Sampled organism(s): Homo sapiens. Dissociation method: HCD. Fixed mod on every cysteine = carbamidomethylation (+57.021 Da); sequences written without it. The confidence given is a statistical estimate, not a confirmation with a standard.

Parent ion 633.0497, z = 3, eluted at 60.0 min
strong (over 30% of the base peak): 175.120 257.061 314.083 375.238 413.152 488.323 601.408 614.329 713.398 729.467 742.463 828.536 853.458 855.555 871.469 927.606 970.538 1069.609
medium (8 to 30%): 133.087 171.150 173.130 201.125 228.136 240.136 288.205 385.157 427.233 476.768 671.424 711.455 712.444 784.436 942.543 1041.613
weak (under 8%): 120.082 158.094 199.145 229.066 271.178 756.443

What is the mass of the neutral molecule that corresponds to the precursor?
Take the m/z, subtract 1.00728, multiply what remains by 3, and you get 1896.127 Da.

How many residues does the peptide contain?
Its length is 17 residues.

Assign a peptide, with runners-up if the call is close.
1. RLNTEVASVVVQLLSIR	99%

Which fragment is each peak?
175.120 y1
288.205 y2
375.238 y3
488.323 y4
601.408 y5
729.467 y6
828.536 y7
927.606 y8
614.329 b5
713.398 b6
784.436 b7
871.469 b8
970.538 b9
1069.609 b10
158.094 y1-NH3
271.178 y2-NH3
711.455 y6-H2O
712.444 y6-NH3
853.458 b8-H2O
427.233 b8-H2O++
476.768 b9-H2O++
756.443 a7
942.543 a9
1041.613 a10
171.150 int. VV-CO
173.130 int. LS-CO
199.145 int. VV
201.125 int. LS
228.136 int. LN

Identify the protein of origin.
Insulin receptor substrate 4 (IRS4, O14654), residues 267 to 283.

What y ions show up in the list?
y1, y2, y3, y4, y5, y6, y7 and y8.

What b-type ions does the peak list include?
b5, b6, b7, b8, b9 and b10.

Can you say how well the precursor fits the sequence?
+6.1 ppm, based on a calculated m/z of 633.0458.